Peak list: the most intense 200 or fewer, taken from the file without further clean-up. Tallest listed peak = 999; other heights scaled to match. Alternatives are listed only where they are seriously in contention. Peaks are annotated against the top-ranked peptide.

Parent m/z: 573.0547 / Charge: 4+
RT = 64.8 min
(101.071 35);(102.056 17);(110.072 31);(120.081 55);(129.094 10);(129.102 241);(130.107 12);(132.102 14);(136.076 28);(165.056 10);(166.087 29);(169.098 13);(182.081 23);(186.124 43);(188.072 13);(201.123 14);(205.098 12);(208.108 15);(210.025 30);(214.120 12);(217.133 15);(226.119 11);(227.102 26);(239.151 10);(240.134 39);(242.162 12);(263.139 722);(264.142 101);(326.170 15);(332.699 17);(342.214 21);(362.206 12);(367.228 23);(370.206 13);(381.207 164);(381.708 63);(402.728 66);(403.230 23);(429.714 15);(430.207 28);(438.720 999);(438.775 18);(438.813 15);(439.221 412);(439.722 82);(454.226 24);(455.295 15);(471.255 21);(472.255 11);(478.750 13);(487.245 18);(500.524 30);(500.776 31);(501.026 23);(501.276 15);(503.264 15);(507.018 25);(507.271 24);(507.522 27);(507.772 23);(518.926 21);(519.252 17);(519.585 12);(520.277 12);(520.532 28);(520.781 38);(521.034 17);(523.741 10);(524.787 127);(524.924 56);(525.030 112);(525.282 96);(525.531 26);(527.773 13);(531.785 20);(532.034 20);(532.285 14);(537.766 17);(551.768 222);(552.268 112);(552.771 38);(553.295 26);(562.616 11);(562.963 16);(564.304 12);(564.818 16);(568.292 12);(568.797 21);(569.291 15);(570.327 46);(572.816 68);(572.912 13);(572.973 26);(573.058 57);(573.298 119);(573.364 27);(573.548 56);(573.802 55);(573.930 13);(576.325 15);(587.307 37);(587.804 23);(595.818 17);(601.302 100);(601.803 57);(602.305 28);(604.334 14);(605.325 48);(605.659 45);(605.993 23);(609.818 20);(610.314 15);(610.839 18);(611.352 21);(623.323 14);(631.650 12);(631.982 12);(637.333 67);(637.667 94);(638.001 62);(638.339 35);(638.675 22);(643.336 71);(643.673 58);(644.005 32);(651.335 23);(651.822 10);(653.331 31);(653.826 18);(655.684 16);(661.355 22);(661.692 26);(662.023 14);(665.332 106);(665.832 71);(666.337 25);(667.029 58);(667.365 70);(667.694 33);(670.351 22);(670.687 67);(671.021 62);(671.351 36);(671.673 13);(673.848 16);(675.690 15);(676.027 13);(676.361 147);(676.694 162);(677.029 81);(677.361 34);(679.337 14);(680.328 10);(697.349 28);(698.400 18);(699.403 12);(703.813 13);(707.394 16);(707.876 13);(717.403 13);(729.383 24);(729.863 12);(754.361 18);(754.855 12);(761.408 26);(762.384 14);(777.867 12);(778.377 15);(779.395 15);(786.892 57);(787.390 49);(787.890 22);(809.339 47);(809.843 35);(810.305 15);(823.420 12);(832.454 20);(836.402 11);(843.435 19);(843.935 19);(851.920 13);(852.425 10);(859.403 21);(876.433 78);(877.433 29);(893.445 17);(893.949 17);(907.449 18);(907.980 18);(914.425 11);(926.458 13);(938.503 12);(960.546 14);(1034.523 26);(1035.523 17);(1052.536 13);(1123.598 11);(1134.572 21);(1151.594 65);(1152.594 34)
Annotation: 166.087: y1; 263.139: y2; 362.206: y3; 832.454: y7; 960.546: y8; 707.394: y12^2+; 242.162: b4^2+; 761.408: b6; 381.207: b6^2+; 876.433: b7; 438.720: b7^2+; 487.245: b8^2+; 551.768: b9^2+; 601.302: b10^2+; 665.332: b11^2+; 729.383: b12^2+; 786.892: b13^2+; 843.435: b14^2+; 605.325: b15^3+; 643.336: b16^3+; 676.361: b17^3+; 859.403: b7-17; 429.714: b7-18^2+; 430.207: b7-17^2+; 778.377: b13-17^2+; 568.797: p-17^4+; 573.058: p^4+; 186.124: int. NV-28; 214.120: int. NV; 227.102: int. PE; 326.170: int. PEV; 342.214: int. KNV; 454.226: int. PEVQ; 455.295: int. IKNV; 471.255: int. VQKD; 697.349: int. PEVQKD; 101.071: imm. Q; 102.056: imm. E; 120.081: imm. F; 136.076: imm. Y; 264.142: y2 13C; 381.708: b6^2+ 13C; 439.221: b7^2+ 13C; 439.722: b7^2+ 13C2; 472.255: int. VQKD 13C; 552.268: b9^2+ 13C; 552.771: b9^2+ 13C2; 601.803: b10^2+ 13C; 602.305: b10^2+ 13C2; 605.659: b15^3+ 13C; 605.993: b15^3+ 13C2; 643.673: b16^3+ 13C; 644.005: b16^3+ 13C2; 665.832: b11^2+ 13C; 666.337: b11^2+ 13C2; 676.694: b17^3+ 13C; 677.029: b17^3+ 13C2; 677.361: b17^3+ 13C3; 787.390: b13^2+ 13C; 787.890: b13^2+ 13C2; 843.935: b14^2+ 13C; 877.433: b7 13C
Proposed peptides:
- IGRRYDDPEVQKDIKNVPF	0.99
Monoisotopic mass: 2288.1913 Da | Matched intensity: 57% | Bonds covered: 14 of 18 | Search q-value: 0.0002 | Measured neutral mass: 2288.190 Da | Order taken from the database: I1-R4, Y5-D6

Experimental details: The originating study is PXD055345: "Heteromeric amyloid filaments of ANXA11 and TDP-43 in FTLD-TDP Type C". Source organism: Homo sapiens. Sample conditions: material: prefrontal cortex, sarkosyl-insoluble filament extract; clinical group: FTLD-TDP type C; extract: sarkosyl-insoluble, chymotrypsin digest; fraction: 3. The digest was prepared with chymotrypsin. Fragmentation: HCD; instrument: Q Exactive Plus.